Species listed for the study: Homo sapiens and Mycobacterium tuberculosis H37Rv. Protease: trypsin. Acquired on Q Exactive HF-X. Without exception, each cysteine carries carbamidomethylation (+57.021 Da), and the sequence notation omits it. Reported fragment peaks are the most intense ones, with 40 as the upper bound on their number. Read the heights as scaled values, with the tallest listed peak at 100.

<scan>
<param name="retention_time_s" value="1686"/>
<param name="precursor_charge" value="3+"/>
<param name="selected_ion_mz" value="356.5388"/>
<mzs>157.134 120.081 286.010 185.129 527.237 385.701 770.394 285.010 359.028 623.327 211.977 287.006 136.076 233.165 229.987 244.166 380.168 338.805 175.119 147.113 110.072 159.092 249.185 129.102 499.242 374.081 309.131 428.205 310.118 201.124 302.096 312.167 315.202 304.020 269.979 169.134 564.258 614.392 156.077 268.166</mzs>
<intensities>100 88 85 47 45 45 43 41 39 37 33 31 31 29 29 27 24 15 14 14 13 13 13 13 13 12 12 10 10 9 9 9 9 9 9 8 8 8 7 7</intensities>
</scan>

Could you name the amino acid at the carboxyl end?
Lysine, symbol K.

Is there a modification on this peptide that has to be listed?
No reportable modification.

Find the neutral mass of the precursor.
Using (m/z − 1.00728) × 3, the mass is 1066.595 Da.

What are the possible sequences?
IALFGNHAPK
Est. probability: 0.99

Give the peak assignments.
[(157.134, "a(2)"), (120.081, "Imm-F"), (185.129, "b(2)"), (385.701, "y(7)^2"), (770.394, "y(7)"), (623.327, "y(6)"), (244.166, "y(2)"), (380.168, "internal GNHA"), (147.113, "y(1)"), (110.072, "Imm-H"), (129.102, "y(1)-H2O"), (309.131, "internal GNH"), (312.167, "y(6)^2"), (315.202, "y(3)")]

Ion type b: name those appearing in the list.
b2.